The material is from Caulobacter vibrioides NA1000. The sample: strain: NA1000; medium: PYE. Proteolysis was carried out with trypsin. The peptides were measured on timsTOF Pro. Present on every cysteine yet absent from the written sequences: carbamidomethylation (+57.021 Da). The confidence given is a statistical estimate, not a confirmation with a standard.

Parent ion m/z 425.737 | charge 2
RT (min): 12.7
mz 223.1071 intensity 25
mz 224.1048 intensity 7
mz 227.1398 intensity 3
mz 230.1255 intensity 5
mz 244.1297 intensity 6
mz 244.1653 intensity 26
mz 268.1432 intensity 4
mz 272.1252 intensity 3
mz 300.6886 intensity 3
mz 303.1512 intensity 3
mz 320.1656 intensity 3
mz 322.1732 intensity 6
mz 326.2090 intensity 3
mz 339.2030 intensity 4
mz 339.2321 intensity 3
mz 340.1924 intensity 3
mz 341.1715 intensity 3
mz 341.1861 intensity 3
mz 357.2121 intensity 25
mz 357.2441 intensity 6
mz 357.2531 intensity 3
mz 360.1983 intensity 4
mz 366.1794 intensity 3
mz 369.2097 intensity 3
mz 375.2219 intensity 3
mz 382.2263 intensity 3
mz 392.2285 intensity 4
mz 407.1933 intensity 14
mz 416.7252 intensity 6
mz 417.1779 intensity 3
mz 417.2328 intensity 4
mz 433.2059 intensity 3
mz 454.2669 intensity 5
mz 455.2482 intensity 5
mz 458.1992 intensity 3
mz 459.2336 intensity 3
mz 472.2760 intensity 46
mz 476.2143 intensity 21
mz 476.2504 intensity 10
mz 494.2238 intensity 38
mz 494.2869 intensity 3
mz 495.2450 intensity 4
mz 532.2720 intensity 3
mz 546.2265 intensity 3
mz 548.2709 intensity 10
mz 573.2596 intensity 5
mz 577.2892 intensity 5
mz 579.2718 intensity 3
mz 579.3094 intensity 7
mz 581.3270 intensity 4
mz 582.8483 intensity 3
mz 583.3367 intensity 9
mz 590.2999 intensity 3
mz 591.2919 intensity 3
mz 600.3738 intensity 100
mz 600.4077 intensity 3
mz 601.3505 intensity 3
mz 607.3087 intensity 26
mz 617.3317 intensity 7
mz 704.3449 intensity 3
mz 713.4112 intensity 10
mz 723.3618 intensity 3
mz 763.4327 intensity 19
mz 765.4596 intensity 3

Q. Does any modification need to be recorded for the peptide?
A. No, there is none to report.

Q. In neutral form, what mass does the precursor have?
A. (m/z − 1.00728) × 2 = 849.459 Da.

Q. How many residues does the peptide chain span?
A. It has 7 residues.

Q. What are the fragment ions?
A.
m/z 244.17: y2
m/z 357.25: y3
m/z 472.28: y4
m/z 600.37: y5
m/z 300.69: y5++
m/z 763.43: y6
m/z 494.22: b4
m/z 607.31: b5
m/z 227.14: y2-NH3
m/z 454.27: y4-H2O
m/z 455.25: y4-NH3
m/z 476.21: b4-H2O
m/z 223.11: a2
m/z 579.31: a5
m/z 244.13: internal-KD
m/z 357.21: internal-KDL
m/z 407.19: internal-YKD

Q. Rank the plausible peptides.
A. SYKDLPK [99%]

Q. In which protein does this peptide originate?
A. Proline--tRNA ligase (proS, B8GWT1), residues 124 to 130.